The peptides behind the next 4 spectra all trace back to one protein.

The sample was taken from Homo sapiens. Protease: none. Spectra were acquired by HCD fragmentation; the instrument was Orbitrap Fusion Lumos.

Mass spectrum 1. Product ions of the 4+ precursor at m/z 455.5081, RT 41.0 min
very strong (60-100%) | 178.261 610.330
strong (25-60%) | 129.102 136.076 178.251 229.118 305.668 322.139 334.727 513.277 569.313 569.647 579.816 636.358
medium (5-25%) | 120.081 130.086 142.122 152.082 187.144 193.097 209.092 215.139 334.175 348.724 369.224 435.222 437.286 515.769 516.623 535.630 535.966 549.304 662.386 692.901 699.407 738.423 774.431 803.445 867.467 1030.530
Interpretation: ITGYIIKYEKPGSPPR
Assignment confidence: 0.99
Assigned peaks: 136.076 imm(Y) | 187.144 a2 | 215.139 b2 | 305.668 y6^2 | 322.139 internal TGY | 334.175 internal GYI | 369.224 y3 | 435.222 b4 | 513.277 y5 | 515.769 y9^2 | 516.623 b14^3 | 535.630 y14^3 | 535.966 y14^3 iso1 | 549.304 internal KYEK | 569.313 y15^3 | 569.647 y15^3 iso1 | 579.816 y10^2 | 610.330 y6 | 636.358 y11^2 | 692.901 y12^2 | 738.423 y7 | 774.431 b14^2 | 867.467 y8 | 1030.530 y9

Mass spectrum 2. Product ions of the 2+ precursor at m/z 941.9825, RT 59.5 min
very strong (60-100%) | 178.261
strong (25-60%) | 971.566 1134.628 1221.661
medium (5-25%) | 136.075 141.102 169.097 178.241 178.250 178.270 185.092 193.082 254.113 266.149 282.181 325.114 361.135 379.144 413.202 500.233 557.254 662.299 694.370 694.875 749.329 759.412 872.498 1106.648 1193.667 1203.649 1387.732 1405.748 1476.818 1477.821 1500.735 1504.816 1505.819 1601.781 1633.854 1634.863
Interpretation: APITGYRIVYSPSVEGSS
Assignment confidence: 0.99
Assigned peaks: 136.075 imm(Y) | 141.102 a2 | 169.097 b2 | 185.092 internal SP | 193.082 y2 | 282.181 b3 | 361.135 y4-18 | 379.144 y4 | 413.202 internal PSVE | 557.254 internal PSVEGS | 662.299 y7 | 694.370 b13-18^2 | 694.875 b13-18^2 iso1 | 749.329 y8 | 759.412 b7 | 872.498 b8 | 971.566 b9 | 1134.628 b10 | 1193.667 a11 | 1203.649 b11-18 | 1221.661 b11 | 1387.732 b13-18 | 1405.748 b13 | 1476.818 a14 | 1477.821 a14 iso1 | 1500.735 y14 | 1504.816 b14 | 1505.819 b14 iso1 | 1601.781 y15 | 1633.854 b15 | 1634.863 b15 iso1

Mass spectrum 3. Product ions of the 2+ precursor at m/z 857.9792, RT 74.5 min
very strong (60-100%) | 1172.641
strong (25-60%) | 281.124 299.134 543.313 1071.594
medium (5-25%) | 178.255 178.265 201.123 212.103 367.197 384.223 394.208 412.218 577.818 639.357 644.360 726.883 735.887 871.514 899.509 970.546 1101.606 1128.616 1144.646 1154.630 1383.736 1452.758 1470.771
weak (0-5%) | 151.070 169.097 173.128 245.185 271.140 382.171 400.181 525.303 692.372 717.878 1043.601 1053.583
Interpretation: APSNLRFLATTPNSLL
Assignment confidence: 0.99
Assigned peaks: 169.097 b2 | 173.128 internal SL-28 | 201.123 internal SL | 212.103 internal PN | 245.185 y2 | 281.124 internal PSN-18 | 299.134 internal PSN | 400.181 internal TPNS | 412.218 internal PSNL | 525.303 y5-18 | 543.313 y5 | 577.818 b11-18^2 | 639.357 b6 | 644.360 y6 | 692.372 b13^2 | 726.883 b14-18^2 | 735.887 b14^2 | 871.514 a8 | 899.509 b8 | 970.546 b9 | 1043.601 a10 | 1053.583 b10-18 | 1071.594 b10 | 1144.646 a11 | 1154.630 b11-18 | 1172.641 b11 | 1383.736 b13 | 1452.758 b14-18 | 1470.771 b14

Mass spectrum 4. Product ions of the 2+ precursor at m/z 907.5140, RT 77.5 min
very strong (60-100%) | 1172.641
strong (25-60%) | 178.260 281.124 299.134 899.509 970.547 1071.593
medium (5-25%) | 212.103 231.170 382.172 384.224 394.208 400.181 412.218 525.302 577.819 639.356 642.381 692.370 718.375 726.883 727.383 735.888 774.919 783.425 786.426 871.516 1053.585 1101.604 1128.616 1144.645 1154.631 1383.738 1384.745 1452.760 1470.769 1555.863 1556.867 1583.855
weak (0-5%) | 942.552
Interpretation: APSNLRFLATTPNSLLV
Assignment confidence: 0.99
Assigned peaks: 212.103 internal PN | 231.170 y2 | 281.124 internal PSN-18 | 299.134 internal PSN | 400.181 internal TPNS | 412.218 internal PSNL | 525.302 internal PNSLL | 577.819 b11-18^2 | 639.356 b6 | 642.381 y6 | 692.370 b13^2 | 726.883 b14-18^2 | 727.383 b14-18^2 iso1 | 735.888 b14^2 | 783.425 b15-18^2 | 786.426 b7 | 871.516 a8 | 899.509 b8 | 942.552 a9 | 970.547 b9 | 1053.585 b10-18 | 1071.593 b10 | 1144.645 a11 | 1154.631 b11-18 | 1172.641 b11 | 1383.738 b13 | 1384.745 b13 iso1 | 1452.760 b14-18 | 1470.769 b14 | 1555.863 a15 | 1556.867 a15 iso1 | 1583.855 b15

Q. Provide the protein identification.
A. Fibronectin (FN1, P02751).